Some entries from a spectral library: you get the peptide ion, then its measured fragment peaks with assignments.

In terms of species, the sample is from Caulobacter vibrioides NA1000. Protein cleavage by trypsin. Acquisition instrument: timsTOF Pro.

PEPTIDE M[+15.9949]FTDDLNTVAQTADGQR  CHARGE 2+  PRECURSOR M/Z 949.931
334.119 18
350.151 21
396.158 13 b3
458.198 14 y4-NH3
475.185 15
475.216 24
475.231 27 y4
487.172 17
515.242 19 y10-NH3^2+
543.279 15
546.255 44 y5
593.225 15
626.209 27 b5
631.265 19
647.310 194 y6
669.754 15
695.285 13
721.289 30 b6-H2O
725.357 27
731.601 23
740.296 15
775.364 83 y7
789.345 24
794.354 15 y15-NH3^2+
799.418 15
802.874 17 y15^2+
828.361 15
829.377 14 y8-NH3
836.328 15
846.409 249 y8
848.400 26
886.903 22
908.919 23
937.401 23
940.929 15 precursor-H2O^2+
941.237 22
941.917 74
941.944 58
941.973 23
944.429 23
945.472 79 y9
952.422 15
952.903 38
954.378 45 b8
956.448 15
1020.417 16
1025.466 20
1035.464 54
1036.440 30 b9-NH3
1040.408 16
1046.520 33 y10
1046.916 20
1053.439 47 b9
1106.492 23 b10-H2O
1124.488 23 b10
1143.547 16 y11-NH3
1161.562 40
1235.534 13 b11-NH3
1503.719 16 y14
1604.736 16 y15
1834.848 80
1864.818 52
1881.834 162
1898.847 999 precursor
How sure: very high